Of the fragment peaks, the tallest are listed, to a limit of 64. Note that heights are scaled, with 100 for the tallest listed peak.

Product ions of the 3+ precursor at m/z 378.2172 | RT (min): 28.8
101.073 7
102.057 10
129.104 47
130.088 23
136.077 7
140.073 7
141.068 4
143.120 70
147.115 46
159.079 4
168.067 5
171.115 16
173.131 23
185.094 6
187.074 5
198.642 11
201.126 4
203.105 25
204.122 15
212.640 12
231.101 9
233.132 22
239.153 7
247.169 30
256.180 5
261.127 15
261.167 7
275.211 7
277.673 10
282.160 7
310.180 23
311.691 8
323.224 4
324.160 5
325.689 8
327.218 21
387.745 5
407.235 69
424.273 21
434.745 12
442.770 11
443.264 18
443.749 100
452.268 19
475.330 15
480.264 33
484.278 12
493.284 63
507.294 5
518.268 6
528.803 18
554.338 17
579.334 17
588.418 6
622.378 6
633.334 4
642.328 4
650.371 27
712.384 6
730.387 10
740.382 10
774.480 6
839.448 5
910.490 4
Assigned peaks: {"101.073": "imm. Q", "102.057": "imm. E", "129.104": "y1-H2O", "130.088": "y1-NH3", "147.115": "y1", "203.105": "a2", "231.101": "b2", "275.211": "y2", "387.745": "y7^2", "442.770": "y8-H2O^2", "443.264": "y8-NH3^2", "475.330": "y4", "507.294": "y9-H2O^2", "588.418": "y5", "774.480": "y7"}
Candidate: TEQGELSLKK (confidence 0.99)
PTMs: none
Precursor error: +14.3 ppm
Intensity explained: 23%
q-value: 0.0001
Protein match: Biotin carboxyl carrier protein of acetyl-CoA carboxylase (accB, A0A1D2L755)
Protein's organism: Brochothrix thermosphacta
Precursor neutral mass: 1131.630 Da
Residues whose order the peaks leave open: T1-E2, G4-E5, S7-L8

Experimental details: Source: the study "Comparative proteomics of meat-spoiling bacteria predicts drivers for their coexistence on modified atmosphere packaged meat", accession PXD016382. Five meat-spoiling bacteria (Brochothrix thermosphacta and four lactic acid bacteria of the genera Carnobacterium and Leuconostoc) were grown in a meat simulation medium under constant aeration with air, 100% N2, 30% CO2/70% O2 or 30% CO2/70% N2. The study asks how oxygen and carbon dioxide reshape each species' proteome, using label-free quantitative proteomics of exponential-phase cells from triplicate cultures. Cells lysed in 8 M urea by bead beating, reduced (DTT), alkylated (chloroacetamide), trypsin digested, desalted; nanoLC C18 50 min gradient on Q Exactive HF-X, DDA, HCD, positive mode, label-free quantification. Recorded for this sample: material: bacterial cells; medium: meat simulation medium; time: exponential growth phase. The protease here was trypsin. Recorded with HCD fragmentation (instrument: Q Exactive HF-X).